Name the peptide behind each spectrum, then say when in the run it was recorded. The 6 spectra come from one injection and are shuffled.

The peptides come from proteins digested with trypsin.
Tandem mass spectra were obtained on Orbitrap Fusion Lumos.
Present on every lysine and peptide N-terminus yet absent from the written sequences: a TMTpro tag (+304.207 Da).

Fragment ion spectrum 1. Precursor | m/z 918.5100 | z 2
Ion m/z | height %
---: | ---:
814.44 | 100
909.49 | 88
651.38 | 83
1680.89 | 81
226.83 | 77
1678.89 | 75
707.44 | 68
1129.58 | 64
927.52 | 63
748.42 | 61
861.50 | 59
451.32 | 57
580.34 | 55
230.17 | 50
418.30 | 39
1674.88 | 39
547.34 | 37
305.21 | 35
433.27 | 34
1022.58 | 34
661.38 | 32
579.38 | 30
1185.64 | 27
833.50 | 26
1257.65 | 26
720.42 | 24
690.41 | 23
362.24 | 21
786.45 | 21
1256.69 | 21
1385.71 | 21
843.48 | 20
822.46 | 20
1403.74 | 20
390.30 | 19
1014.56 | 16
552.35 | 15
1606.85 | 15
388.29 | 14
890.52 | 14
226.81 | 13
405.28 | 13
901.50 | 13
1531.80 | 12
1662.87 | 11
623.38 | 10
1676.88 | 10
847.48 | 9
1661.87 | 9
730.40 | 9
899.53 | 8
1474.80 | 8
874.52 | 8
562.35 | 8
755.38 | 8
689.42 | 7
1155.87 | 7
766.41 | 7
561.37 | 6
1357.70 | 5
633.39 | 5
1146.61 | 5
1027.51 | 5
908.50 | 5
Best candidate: GAFAYISDQQK
Estimated confidence: 99%
Ions assigned: 305.21 [whole tag], 362.24 [b1], 405.28 [a2], 433.27 [b2], 451.32 [y1], 552.35 [a3], 561.37 [y2-H2O], 562.35 [y2-NH3], 579.38 [y2], 580.34 [b3], 623.38 [a4], 651.38 [b4], 689.42 [y3-H2O], 690.41 [y3-NH3], 707.44 [y3], 786.45 [a5], 814.44 [b5], 822.46 [y4], 899.53 [a6], 909.49 [y5], 927.52 [b6], 1014.56 [b7], 1022.58 [y6], 1129.58 [b8], 1185.64 [y7], 1256.69 [y8], 1257.65 [b9], 1357.70 [a10], 1385.71 [b10], 1403.74 [y9], 1474.80 [y10]
Elution time: 66.3 minutes

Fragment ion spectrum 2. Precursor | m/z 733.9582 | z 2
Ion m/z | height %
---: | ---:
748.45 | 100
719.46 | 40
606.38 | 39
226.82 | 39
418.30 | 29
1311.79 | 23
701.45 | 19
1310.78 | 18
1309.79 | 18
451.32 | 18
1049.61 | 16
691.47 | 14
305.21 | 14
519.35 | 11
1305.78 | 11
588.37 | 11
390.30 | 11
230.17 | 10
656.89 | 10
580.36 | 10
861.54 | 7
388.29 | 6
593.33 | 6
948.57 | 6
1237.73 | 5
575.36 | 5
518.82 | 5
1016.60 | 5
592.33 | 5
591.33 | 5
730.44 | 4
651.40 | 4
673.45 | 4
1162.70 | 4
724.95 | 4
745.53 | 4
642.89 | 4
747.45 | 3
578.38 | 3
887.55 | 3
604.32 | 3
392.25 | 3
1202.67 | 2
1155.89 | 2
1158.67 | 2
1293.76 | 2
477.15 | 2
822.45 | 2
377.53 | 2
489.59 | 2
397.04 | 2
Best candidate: ITSIPAEK
Estimated confidence: 99%
Ions assigned: 305.21 [whole tag], 390.30 [a1], 418.30 [b1], 451.32 [y1], 519.35 [b2], 578.38 [a3], 580.36 [y2], 588.37 [b3-H2O], 606.38 [b3], 651.40 [y3], 691.47 [a4], 701.45 [b4-H2O], 719.46 [b4], 724.95 [parent-H2O++], 730.44 [y4-H2O], 748.45 [y4], 861.54 [y5], 887.55 [b6], 948.57 [y6], 1016.60 [b7], 1049.61 [y7]
Elution time: 59.9 minutes

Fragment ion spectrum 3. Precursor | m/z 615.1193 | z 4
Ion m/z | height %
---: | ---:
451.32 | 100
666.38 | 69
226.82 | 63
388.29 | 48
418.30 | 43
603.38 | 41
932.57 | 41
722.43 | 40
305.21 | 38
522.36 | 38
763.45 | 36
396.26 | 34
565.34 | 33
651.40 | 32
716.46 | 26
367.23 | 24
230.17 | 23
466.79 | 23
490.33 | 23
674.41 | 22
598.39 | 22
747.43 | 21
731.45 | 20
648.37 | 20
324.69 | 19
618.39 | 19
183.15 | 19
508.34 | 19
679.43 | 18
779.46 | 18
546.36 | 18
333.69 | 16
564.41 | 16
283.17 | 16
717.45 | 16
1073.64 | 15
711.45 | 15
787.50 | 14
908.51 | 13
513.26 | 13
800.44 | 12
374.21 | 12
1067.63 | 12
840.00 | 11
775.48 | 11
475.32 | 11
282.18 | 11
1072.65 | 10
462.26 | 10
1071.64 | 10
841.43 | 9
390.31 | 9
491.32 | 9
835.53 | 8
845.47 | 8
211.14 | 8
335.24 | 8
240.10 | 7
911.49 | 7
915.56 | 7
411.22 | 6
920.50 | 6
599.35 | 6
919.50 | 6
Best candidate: LM[Oxidation]TLEQGKPLAEAK
Estimated confidence: 99%
Ions assigned: 183.15 [int(PL-CO)], 211.14 [int(PL)], 282.18 [int(PLA)], 305.21 [whole tag], 390.31 [a1], 411.22 [int(PLAE)], 418.30 [b1], 451.32 [y1], 466.79 [y6++], 490.33 [int(GK)], 522.36 [y2], 565.34 [b2], 618.39 [int(QGK)], 648.37 [b3-H2O], 651.40 [y3], 666.38 [b3], 711.45 [y8++], 722.43 [y4], 747.43 [int(EQGK)], 763.45 [b8++], 775.48 [y9++], 779.46 [b4], 835.53 [y5], 840.00 [y10++], 908.51 [b5], 932.57 [y6]
Probably co-isolated: AVAAGMNPM[Oxidation]DLK/3 at m/z 614.68, with 475.32 [b2], 546.36 [b3], 564.41 [y2], 674.41 [b5], 679.43 [y3], 919.50 [b7]
Elution time: 66.5 minutes

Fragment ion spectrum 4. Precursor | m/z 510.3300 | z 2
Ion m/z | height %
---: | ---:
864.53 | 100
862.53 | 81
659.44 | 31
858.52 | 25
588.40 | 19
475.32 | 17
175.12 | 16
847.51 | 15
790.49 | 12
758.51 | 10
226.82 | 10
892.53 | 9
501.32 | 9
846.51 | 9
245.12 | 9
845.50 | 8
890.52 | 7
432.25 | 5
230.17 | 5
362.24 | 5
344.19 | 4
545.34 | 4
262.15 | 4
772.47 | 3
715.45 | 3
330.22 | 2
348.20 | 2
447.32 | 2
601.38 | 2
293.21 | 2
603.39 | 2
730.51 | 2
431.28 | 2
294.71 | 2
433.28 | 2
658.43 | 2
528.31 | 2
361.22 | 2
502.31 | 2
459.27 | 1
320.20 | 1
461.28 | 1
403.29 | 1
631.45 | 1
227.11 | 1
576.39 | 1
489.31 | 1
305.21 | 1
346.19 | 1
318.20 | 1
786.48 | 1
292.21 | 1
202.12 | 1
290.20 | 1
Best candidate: GIIAVSR
Estimated confidence: 99%
Ions assigned: 175.12 [y1], 245.12 [y2-NH3], 262.15 [y2], 305.21 [whole tag], 344.19 [y3-NH3], 361.22 [y3], 362.24 [b1], 432.25 [y4], 447.32 [a2], 475.32 [b2], 501.32 [parent-H2O++], 528.31 [y5-NH3], 545.34 [y5], 588.40 [b3], 631.45 [a4], 658.43 [y6], 659.44 [b4], 730.51 [a5], 758.51 [b5]
Elution time: 51.4 minutes

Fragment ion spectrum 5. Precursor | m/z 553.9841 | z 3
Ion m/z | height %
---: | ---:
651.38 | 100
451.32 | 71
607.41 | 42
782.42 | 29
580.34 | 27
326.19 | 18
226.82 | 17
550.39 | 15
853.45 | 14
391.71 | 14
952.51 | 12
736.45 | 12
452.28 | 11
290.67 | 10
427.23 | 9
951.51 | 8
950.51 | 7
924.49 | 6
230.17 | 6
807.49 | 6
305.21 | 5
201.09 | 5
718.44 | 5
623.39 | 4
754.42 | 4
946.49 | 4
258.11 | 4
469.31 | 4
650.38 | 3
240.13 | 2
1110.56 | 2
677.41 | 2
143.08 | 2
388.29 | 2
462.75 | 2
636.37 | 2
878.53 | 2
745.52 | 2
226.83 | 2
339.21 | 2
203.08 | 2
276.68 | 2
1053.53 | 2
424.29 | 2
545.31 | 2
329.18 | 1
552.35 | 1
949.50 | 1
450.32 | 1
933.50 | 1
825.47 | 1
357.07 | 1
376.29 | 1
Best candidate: FQAMAAEGVK
Estimated confidence: 99%
Ions assigned: 143.08 [int(AA)], 201.09 [int(AE)], 203.08 [int(AM)], 258.11 [int(AEG)], 305.21 [whole tag], 424.29 [a1], 451.32 [y1], 452.28 [b1], 550.39 [y2], 552.35 [a2], 580.34 [b2], 607.41 [y3], 623.39 [a3], 651.38 [b3], 718.44 [y4-H2O], 736.45 [y4], 754.42 [a4], 782.42 [b4], 807.49 [y5], 853.45 [b5], 878.53 [y6], 924.49 [b6], 1053.53 [b7], 1110.56 [b8]
Elution time: 65.3 minutes

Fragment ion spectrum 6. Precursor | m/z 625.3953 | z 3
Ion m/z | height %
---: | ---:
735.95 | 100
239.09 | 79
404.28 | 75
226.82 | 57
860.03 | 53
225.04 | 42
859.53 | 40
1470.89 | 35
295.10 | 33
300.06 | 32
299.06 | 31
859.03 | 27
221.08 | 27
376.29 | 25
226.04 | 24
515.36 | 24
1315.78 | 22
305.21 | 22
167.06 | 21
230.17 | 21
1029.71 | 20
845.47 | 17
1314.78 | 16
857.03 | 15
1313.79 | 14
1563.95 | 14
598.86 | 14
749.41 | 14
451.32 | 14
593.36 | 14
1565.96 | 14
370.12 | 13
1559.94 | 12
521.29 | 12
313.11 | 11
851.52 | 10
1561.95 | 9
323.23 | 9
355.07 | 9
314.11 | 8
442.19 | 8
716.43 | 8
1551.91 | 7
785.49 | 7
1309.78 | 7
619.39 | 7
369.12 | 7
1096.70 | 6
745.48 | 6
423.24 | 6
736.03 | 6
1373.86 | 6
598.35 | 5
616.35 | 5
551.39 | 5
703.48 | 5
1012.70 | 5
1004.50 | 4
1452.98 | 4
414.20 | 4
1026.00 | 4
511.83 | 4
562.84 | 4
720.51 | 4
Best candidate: VPTNEPVIIKR
Estimated confidence: 99%
Ions assigned: 305.21 [whole tag], 376.29 [a1], 404.28 [b1], 442.19 [int(PTNE)], 515.36 [y6++], 619.39 [parent-H2O+++], 703.48 [y3-NH3], 716.43 [b4], 720.51 [y3], 735.95 [y10++], 845.47 [b5], 1029.71 [y6], 1470.89 [y10]
Elution time: 58.5 minutes